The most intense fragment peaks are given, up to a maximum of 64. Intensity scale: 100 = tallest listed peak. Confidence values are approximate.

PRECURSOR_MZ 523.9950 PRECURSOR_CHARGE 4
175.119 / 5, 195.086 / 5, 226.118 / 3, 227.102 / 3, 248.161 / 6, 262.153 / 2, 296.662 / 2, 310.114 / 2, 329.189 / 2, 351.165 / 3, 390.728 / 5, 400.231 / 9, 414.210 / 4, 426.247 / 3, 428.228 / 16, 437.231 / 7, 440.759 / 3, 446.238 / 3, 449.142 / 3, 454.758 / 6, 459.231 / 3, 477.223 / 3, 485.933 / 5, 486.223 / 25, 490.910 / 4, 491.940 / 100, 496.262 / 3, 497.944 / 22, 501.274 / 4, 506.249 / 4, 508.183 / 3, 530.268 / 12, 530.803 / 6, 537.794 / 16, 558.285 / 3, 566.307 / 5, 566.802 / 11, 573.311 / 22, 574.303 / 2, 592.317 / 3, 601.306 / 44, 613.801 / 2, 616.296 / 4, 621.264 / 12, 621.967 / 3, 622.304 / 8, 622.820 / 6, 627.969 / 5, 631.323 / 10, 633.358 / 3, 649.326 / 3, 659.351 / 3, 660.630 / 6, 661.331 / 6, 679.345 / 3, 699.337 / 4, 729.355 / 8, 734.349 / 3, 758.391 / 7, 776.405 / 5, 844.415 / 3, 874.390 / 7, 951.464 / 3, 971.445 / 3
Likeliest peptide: IGHDS[+79.9663]ELENQEKKQETK [90%]
Formula: C83H138N25O36P
Matched intensity: 11%
Cleavages seen: 5 of 16
Organism: Mus musculus
Order taken from the database: G2-L7, N9-K12, K13-E15, T16-K17
Assigned peaks:
175.119 / 5 = ?, 195.086 / 5 = ?, 226.118 / 3 = ?, 227.102 / 3 = ?, 248.161 / 6 = y2, 262.153 / 2 = ?, 296.662 / 2 = ?, 310.114 / 2 = ?, 329.189 / 2 = ?, 351.165 / 3 = ?, 390.728 / 5 = ?, 400.231 / 9 = ?, 414.210 / 4 = ?, 426.247 / 3 = ?, 428.228 / 16 = ?, 437.231 / 7 = ?, 440.759 / 3 = ?, 446.238 / 3 = ?, 449.142 / 3 = ?, 454.758 / 6 = ?, 459.231 / 3 = ?, 477.223 / 3 = ?, 485.933 / 5 = ?, 486.223 / 25 = ?, 490.910 / 4 = ?, 491.940 / 100 = ?, 496.262 / 3 = ?, 497.944 / 22 = ?, 501.274 / 4 = ?, 506.249 / 4 = ?, 508.183 / 3 = ?, 530.268 / 12 = ?, 530.803 / 6 = ?, 537.794 / 16 = ?, 558.285 / 3 = y9-17^2, 566.307 / 5 = ?, 566.802 / 11 = y9^2, 573.311 / 22 = ?, 574.303 / 2 = ?, 592.317 / 3 = ?, 601.306 / 44 = ?, 613.801 / 2 = ?, 616.296 / 4 = ?, 621.264 / 12 = b6-98, 621.967 / 3 = ?, 622.304 / 8 = ?, 622.820 / 6 = ?, 627.969 / 5 = ?, 631.323 / 10 = y10^2, 633.358 / 3 = y5, 649.326 / 3 = ?, 659.351 / 3 = ?, 660.630 / 6 = y16^3, 661.331 / 6 = ?, 679.345 / 3 = ?, 699.337 / 4 = ?, 729.355 / 8 = ?, 734.349 / 3 = b7-98, 758.391 / 7 = ?, 776.405 / 5 = ?, 844.415 / 3 = y14-98^2, 874.390 / 7 = ?, 951.464 / 3 = ?, 971.445 / 3 = ?

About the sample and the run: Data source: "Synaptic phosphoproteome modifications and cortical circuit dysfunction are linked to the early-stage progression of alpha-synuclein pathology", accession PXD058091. The sample comes from Mus musculus. Sample details: strain: C57; material: sensorimotor cortex homogenate; treatment: alpha-synuclein preformed fibrils; time: 3 months post-injection; extract: phosphopeptide enrichment (PolyMAC). Protease used: trypsin. Note that the data were acquired on Orbitrap Fusion Lumos with HCD fragmentation.